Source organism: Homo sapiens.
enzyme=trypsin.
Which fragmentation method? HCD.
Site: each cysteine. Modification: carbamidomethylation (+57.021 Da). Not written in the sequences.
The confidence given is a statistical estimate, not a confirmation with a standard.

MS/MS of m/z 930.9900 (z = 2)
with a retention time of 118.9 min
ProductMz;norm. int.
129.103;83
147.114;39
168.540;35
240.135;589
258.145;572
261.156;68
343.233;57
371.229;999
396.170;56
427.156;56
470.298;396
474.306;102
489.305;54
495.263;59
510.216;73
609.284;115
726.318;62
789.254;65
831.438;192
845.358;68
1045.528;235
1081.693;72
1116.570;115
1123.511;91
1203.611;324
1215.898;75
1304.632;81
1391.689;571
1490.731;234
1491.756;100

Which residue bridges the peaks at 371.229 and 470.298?
The spacing comes out at 99.069. That corresponds to valine (V), residue mass 99.068.

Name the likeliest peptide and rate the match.
(+43.01)-TLLVSTSAVDNNEAQKK
Probability: 0.99

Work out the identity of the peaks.
371.229 → b3
240.135 → b2-H2O
258.145 → b2
1391.689 → y13
470.298 → b4
1203.611 → y11
1045.528 → y9
1490.731 → y14
831.438 → y7
1116.570 → y10
474.306 → y4
129.103 → y1-H2O
1304.632 → y12
343.233 → a3
147.114 → y1

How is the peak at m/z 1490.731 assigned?
m/z 1490.731: y14, the last 14 residues (VSTSAVDNNEAQKK), charge 1+.

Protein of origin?
RNA-binding protein 26 (RBM26, Q5T8P6), residues 710 to 726.

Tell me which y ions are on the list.
y1, y4, y7, y9, y10, y11, y12, y13 and y14.